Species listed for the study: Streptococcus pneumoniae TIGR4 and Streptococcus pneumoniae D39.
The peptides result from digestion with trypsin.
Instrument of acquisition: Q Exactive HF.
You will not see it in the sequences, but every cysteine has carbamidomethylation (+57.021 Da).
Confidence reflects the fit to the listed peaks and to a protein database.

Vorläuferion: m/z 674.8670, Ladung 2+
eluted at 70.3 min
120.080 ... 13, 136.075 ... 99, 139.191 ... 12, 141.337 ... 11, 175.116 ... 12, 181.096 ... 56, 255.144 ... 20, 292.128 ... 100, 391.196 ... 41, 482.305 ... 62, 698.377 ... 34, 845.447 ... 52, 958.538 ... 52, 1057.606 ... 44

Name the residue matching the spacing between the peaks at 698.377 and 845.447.
The observed gap, 147.070, agrees with the residue mass of phenylalanine (F), 147.068.

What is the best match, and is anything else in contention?
- YQVLFSEPLPR (99%)

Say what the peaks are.
175.116: y1 +R
482.305: y4 +PLP
698.377: y6 +SE
845.447: y7 +F
958.538: y8 +L
1057.606: y9 +V
292.128: b2 +YQ
391.196: b3 +V
255.144: y2-NH3
120.080: immonium F
136.075: immonium Y

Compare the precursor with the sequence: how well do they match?
Error +0.6 ppm vs. calculated m/z 674.8666.

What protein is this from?
Glycosyl hydrolase family 32 N-terminal domain-containing protein (SPD_1166, A0A0H2ZMT6, Streptococcus pneumoniae), residues 424 to 434.

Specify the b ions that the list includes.
b2 and b3.

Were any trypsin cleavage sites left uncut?
Missed cleavages: none.